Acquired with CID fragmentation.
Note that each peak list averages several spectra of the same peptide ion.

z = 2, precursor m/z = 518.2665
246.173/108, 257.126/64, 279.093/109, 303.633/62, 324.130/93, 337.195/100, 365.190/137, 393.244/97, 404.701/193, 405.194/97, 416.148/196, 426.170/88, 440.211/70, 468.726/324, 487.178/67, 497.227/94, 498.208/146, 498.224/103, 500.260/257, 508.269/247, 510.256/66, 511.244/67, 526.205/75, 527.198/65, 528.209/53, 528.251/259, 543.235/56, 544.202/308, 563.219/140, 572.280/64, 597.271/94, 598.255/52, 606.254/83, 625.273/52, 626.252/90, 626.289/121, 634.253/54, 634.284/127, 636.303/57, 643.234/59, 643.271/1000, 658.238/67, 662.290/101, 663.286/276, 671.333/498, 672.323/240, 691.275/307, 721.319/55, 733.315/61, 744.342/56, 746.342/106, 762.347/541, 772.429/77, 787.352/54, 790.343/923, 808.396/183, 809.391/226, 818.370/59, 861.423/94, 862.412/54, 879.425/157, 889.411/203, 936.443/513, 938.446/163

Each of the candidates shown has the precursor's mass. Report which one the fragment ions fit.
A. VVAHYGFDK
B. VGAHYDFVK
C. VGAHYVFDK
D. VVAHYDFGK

VGAHYDFVK, choice B.

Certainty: 99%
Peak identities: 246.173 is y2; 393.244 is y3; 508.269 is y4; 671.333 is y5; 808.396 is y6; 404.701 is y6²⁺; 879.425 is y7; 440.211 is y7²⁺; 936.443 is y8; 468.726 is y8²⁺; 365.190 is b4; 528.251 is b5; 643.271 is b6; 790.343 is b7; 889.411 is b8; 861.423 is y7-H2O; 862.412 is y7-NH3; 625.273 is b6-H2O; 337.195 is a4; 500.260 is a5; 762.347 is a7; 279.093 is int(YD); 416.148 is int(HYD); 563.219 is int(HYDF)